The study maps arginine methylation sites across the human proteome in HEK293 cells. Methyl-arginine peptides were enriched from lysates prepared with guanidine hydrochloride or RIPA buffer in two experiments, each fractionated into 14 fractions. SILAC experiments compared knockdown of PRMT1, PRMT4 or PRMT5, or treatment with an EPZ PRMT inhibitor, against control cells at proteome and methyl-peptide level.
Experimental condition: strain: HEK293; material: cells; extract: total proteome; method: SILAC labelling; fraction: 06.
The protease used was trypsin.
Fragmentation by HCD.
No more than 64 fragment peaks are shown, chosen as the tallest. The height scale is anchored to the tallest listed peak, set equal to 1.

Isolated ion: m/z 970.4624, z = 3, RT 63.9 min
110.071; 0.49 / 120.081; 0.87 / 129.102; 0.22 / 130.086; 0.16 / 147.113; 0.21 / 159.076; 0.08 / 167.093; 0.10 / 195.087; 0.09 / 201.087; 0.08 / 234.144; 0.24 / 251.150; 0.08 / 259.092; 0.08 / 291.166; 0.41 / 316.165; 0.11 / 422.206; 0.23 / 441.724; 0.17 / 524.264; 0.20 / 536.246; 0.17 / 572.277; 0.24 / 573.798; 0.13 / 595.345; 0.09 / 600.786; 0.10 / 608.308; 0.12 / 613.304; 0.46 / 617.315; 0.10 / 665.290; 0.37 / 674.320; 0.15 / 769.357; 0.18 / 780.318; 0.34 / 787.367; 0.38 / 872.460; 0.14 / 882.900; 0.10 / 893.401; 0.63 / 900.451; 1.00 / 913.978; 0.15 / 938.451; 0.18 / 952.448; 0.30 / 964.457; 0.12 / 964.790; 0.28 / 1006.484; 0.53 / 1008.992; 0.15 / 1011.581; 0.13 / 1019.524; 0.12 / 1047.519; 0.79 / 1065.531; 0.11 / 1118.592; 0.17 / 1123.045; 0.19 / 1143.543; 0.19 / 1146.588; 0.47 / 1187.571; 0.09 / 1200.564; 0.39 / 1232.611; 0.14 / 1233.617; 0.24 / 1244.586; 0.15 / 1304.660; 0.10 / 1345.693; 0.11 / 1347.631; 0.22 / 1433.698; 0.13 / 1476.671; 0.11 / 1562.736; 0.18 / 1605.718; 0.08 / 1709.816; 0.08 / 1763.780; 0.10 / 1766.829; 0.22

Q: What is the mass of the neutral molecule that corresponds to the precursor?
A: It is 2908.365 Da, since (m/z − 1.00728) × 3 gives that value.

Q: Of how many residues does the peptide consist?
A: The peptide has 26 residues.

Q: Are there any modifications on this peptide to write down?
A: No, none.

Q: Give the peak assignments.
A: 110.071 immonium H, 120.081 immonium F, 129.102 y1-H2O, 130.086 y1-NH3, 147.113 y1, 159.076 internal SA, 167.093 internal GH-CO, 195.087 internal GH, 201.087 internal AE, 234.144 y2, 251.150 internal HL, 259.092 internal EE, 291.166 y3, 422.206 y4, 441.724 b8-H2O²⁺, 524.264 b9²⁺, 536.246 y5, 572.277 y10²⁺, 573.798 b10²⁺, 600.786 y11²⁺, 608.308 b11-H2O²⁺, 613.304 b5, 617.315 b11²⁺, 665.290 y6, 674.320 y12²⁺, 769.357 b7-H2O, 780.318 y7, 787.367 b7, 872.460 a8, 893.401 y8, 900.451 b8, 952.448 b17²⁺, 964.457 prec-H2O³⁺, 964.790 prec-NH3³⁺, 1006.484 y9, 1008.992 b18²⁺, 1019.524 a9, 1047.519 b9, 1065.531 b19²⁺, 1118.592 a10, 1123.045 b20²⁺, 1143.543 y10, 1146.588 b10, 1187.571 b21²⁺, 1200.564 y11, 1233.617 b11, 1244.586 b22²⁺, 1304.660 b12, 1347.631 y12, 1433.698 b13, 1476.671 y13, 1562.736 b14, 1605.718 y14, 1709.816 b15, 1763.780 y16, 1766.829 b16

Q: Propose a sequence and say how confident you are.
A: RNLNDSSLFVSAEEFGHLLDENMGSK
Confidence in the match: 0.99